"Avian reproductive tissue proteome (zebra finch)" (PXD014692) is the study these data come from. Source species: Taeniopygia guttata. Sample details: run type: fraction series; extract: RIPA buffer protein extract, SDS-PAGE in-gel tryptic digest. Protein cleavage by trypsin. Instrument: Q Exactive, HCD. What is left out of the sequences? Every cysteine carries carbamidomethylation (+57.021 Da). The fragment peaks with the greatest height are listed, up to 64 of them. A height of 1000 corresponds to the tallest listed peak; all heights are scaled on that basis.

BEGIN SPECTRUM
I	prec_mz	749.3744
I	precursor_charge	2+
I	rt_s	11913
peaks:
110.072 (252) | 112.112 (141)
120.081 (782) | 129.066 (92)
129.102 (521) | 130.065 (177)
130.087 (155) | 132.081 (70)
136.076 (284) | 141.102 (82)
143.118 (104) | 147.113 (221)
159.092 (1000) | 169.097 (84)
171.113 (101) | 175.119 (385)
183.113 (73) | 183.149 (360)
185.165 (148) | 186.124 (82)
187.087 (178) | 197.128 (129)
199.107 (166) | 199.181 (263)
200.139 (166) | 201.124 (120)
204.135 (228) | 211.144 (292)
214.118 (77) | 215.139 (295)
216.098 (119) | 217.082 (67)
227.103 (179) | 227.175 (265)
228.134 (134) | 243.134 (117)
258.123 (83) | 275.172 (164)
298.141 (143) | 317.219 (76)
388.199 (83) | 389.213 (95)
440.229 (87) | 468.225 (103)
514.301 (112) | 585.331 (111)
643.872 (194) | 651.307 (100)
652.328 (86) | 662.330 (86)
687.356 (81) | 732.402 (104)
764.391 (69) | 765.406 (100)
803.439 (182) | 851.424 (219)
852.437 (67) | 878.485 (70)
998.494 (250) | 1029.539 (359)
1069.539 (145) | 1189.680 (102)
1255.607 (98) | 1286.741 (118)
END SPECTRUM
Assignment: LEWAFSLFDVDR
Confidence: 0.99
Mods: none; Chemical formula: C71H100N16O20; Calculated monoisotopic mass: 1496.7300 Da; Share of listed intensity explained: 30%; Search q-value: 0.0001; Residues whose order the peaks leave open: L1-E2, W3-A4, F8-D9, V10-D11
Identified fragments: 175.119 is y1, 389.213 is y3, 651.307 is y5, 764.391 is y6, 851.424 is y7, 998.494 is y8, 1255.607 is y10, 243.134 is b2, 215.139 is a2, 120.081 is immonium F, 159.092 is immonium W